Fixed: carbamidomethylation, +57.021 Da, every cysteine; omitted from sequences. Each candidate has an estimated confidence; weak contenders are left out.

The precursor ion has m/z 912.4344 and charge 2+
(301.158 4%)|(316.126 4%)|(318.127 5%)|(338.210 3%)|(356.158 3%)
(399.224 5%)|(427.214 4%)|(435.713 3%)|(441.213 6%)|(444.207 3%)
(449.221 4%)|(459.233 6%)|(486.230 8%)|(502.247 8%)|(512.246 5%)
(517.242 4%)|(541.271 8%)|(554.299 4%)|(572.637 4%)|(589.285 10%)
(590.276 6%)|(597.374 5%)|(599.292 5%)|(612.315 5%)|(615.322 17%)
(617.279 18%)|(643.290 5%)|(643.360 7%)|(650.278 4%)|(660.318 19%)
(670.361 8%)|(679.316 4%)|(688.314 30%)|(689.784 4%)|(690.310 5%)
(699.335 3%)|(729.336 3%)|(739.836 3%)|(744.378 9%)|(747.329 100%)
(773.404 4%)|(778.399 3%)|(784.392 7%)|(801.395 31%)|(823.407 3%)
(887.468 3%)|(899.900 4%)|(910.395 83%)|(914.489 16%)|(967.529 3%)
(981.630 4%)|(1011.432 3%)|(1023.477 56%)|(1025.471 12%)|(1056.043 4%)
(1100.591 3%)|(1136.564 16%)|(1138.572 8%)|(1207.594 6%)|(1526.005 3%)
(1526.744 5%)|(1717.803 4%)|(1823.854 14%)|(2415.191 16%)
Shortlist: none found
Observed mass: 1822.854 Da

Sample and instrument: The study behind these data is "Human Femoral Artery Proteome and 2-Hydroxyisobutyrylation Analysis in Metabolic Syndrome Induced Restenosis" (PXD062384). Species: Homo sapiens. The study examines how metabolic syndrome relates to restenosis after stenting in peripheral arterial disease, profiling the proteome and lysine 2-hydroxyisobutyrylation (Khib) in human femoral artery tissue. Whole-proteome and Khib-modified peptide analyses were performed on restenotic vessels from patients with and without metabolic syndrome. Proteolytic enzyme: trypsin. These spectra were measured on timsTOF Pro. Fragment m/z values are singly charged equivalents where a charge could be assigned, and as recorded otherwise.